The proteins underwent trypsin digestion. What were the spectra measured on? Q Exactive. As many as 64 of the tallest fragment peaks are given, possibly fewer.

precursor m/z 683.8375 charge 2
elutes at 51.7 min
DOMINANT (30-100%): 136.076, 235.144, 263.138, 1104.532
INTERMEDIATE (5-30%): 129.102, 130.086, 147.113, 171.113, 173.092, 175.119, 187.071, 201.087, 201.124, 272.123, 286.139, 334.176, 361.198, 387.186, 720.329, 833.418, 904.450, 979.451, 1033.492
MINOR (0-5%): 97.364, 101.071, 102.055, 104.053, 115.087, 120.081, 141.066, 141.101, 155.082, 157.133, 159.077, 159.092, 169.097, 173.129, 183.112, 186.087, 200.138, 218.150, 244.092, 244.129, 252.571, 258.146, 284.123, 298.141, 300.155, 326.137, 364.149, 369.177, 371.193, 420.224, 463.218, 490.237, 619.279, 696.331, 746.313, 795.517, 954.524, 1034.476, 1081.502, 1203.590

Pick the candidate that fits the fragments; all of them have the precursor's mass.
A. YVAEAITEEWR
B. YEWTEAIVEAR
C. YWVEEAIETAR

The answer is A. In terms of matched b and y ions, the counts are 13 for A, 2 for B and 2 for C.

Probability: 99%
Annotated peaks:
mz,ion
235.14,a2
136.08,imm Y
1104.53,y9
263.14,b2
720.33,y5
904.45,y7
833.42,y6
201.09,internal AE
1033.49,y8
272.12,internal AEA
175.12,y1
361.20,y2
334.18,b3
173.09,internal AE-CO
171.11,internal VA
490.24,y3
300.16,internal VAE
619.28,y4
102.06,imm E
463.22,b4
159.09,imm W
1203.59,y10
371.19,internal VAEA